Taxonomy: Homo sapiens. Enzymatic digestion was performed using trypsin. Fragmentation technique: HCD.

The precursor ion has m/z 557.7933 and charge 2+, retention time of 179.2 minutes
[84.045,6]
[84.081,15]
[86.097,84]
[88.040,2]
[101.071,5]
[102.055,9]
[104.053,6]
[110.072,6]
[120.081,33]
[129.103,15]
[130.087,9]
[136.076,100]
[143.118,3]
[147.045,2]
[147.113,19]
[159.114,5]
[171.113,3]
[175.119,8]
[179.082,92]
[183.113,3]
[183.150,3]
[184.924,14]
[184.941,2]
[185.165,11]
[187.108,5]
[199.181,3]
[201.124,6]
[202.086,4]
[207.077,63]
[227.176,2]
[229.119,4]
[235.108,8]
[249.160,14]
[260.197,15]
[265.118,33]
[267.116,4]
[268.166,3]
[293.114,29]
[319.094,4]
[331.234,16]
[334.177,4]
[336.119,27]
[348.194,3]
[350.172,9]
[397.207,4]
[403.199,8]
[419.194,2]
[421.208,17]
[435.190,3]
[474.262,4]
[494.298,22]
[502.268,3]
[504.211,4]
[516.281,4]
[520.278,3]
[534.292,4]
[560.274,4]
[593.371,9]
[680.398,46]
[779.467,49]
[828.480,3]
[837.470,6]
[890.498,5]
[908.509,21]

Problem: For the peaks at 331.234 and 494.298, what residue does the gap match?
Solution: Measured gap 163.064 versus residue mass 163.063: a match to tyrosine (Y).

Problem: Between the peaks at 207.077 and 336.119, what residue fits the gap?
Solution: The two peaks differ by 129.042; this matches glutamate (E), residue mass 129.043.

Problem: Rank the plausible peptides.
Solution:
1. [Carbamyl]-YEVSVYALK [99%]

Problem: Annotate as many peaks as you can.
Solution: 84.045 is imm(E-H2O), 84.081 is imm(K-NH3), 86.097 is imm(L/I), 102.055 is imm(E), 129.103 is y1-H2O, 130.087 is y1-NH3, 136.076 is imm(Y), 147.113 is y1, 159.114 is int. VS-CO, 179.082 is a1, 187.108 is int. VS, 201.124 is int. EV-CO, 207.077 is b1, 229.119 is int. EV, 235.108 is int. YA, 260.197 is y2, 331.234 is y3, 334.177 is int. VYA, 336.119 is b2, 348.194 is int. YAL, 350.172 is int. SVY, 421.208 is int. SVYA, 435.190 is b3, 494.298 is y4, 504.211 is b4-H2O, 593.371 is y5, 680.398 is y6, 779.467 is y7, 890.498 is y8-H2O, 908.509 is y8

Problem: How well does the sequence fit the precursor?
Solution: m/z (calc) = 557.7926; error = +1.3 ppm.

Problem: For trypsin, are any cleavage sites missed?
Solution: No.

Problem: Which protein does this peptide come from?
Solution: Fibronectin (FN1, P02751), residues 1879 to 1887.